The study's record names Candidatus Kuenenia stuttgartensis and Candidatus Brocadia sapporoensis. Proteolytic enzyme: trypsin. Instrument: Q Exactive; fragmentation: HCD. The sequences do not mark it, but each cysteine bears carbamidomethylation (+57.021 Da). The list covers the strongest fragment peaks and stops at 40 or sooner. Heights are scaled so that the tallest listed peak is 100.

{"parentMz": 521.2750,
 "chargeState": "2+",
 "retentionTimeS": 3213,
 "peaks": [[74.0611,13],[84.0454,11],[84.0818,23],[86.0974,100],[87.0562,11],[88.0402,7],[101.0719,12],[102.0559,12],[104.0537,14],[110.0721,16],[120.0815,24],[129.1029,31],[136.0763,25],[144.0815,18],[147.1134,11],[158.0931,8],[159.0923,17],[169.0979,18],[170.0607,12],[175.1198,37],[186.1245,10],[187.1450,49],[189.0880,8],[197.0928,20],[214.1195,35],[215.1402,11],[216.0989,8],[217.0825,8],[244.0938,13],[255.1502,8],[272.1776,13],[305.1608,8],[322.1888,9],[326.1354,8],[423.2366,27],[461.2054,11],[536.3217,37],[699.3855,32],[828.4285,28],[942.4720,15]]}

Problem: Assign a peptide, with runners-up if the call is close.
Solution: VNEYLTFR - confident, 99%

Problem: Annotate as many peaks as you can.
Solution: [(175.1198, "y1"), (322.1888, "y2"), (423.2366, "y3"), (536.3217, "y4"), (699.3855, "y5"), (828.4285, "y6"), (942.4720, "y7"), (214.1195, "b2"), (158.0931, "y1-NH3"), (305.1608, "y2-NH3"), (197.0928, "b2-NH3"), (326.1354, "b3-NH3"), (186.1245, "a2"), (187.1450, "int LT-CO"), (215.1402, "int LT"), (216.0989, "int NE-CO"), (244.0938, "int NE"), (74.0611, "immonium T"), (84.0454, "immonium E-H2O"), (86.0974, "immonium L/I"), (87.0562, "immonium N"), (102.0559, "immonium E"), (120.0815, "immonium F"), (136.0763, "immonium Y")]

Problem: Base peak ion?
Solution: At m/z 86.0974 the ion is immonium L/I, which denotes the immonium ion of leucine or isoleucine.

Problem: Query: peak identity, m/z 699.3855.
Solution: The ion y5 gives the peak at m/z 699.3855; it corresponds to the last 5 residues (YLTFR), charge 1+.